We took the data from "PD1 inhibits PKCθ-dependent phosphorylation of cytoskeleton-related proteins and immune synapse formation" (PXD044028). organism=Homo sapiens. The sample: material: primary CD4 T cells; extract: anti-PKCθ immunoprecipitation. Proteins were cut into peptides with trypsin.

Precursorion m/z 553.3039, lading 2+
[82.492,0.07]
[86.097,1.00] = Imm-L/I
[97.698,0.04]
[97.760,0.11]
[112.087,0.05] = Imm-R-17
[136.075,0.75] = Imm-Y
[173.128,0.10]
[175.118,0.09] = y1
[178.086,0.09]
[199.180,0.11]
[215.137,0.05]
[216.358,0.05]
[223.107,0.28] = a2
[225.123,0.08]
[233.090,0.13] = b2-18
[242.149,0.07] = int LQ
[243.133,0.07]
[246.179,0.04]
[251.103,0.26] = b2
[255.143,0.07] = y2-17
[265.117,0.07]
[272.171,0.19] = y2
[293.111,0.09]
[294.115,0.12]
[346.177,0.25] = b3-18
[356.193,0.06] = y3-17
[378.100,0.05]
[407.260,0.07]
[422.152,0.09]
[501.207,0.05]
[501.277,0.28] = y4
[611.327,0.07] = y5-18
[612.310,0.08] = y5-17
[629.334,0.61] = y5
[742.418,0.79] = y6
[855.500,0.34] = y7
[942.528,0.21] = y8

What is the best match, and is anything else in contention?
YSILQQTPR
P(correct): 0.99
Close rivals: none found

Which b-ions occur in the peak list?
b2.

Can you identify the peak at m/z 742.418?
The annotation at m/z 742.418 is y6, which stands for the last 6 residues (LQQTPR), charge 1+.

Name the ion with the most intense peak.
That's Imm-L/I at m/z 86.097, in other words the immonium ion of leucine or isoleucine.